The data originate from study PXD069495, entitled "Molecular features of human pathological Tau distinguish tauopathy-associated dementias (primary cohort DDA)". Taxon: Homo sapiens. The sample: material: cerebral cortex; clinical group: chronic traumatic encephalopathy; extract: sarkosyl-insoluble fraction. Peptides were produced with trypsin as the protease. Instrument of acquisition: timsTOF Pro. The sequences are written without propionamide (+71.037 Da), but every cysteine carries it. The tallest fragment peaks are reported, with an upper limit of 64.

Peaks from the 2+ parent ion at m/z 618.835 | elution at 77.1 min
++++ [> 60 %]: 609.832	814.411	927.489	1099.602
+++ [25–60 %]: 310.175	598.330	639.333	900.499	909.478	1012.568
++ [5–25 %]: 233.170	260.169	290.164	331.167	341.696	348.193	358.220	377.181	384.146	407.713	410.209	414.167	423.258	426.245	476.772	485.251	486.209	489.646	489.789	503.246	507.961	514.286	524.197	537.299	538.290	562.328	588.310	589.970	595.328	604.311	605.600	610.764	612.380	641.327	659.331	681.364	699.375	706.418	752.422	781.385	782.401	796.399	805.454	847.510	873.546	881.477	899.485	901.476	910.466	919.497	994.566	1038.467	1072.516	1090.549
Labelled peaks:
310.175: y2
423.258: y3
538.290: y4
639.333: y5
752.422: y6
899.485: y7
1012.568: y8
1099.602: y9
485.251: b4
598.330: b5
699.375: b6
814.411: b7
407.713: b7++
927.489: b8
1090.549: b9
881.477: y7-H2O
994.566: y8-H2O
681.364: b6-H2O
796.399: b7-H2O
909.478: b8-H2O
609.832: precursor-H2O++
348.193: SLF internal
Interpretation: HSLFLTDLYK
Match confidence: near certain, 99%
PTMs: none
Elemental formula: C59H89N13O16
Monoisotopic mass: 1235.6550 Da
Intensity explained: 61%
Backbone bonds with an ion: 9 of 9
Source protein: Septin-5 (SEPTIN5, Q99719)
Protein positions: 62-71
Species: Homo sapiens